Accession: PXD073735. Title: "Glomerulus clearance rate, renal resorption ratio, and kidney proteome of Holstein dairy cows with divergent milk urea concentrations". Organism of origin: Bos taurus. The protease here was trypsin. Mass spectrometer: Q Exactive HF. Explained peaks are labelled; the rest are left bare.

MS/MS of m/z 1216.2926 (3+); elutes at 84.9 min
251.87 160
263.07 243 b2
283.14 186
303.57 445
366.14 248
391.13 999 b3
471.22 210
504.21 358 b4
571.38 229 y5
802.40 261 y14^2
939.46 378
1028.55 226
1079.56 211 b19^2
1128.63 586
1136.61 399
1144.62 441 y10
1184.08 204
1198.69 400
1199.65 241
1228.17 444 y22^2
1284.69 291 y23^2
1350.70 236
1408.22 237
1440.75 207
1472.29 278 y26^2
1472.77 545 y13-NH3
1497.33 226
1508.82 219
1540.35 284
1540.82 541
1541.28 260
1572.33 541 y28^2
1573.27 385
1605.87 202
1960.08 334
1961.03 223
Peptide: M[+15.9949]DQLSLEDMLAILRPSLTNMDVPTEVM[+15.9949]PTIIK - low; else M[+15.9949]DQLSLEDMLAILRPSLTNM[+15.9949]DVPTEVMPTIIK - low
Localization is not certain.
Source protein: Carboxylic ester hydrolase (CES3, F1MI11) | Residues: 364-395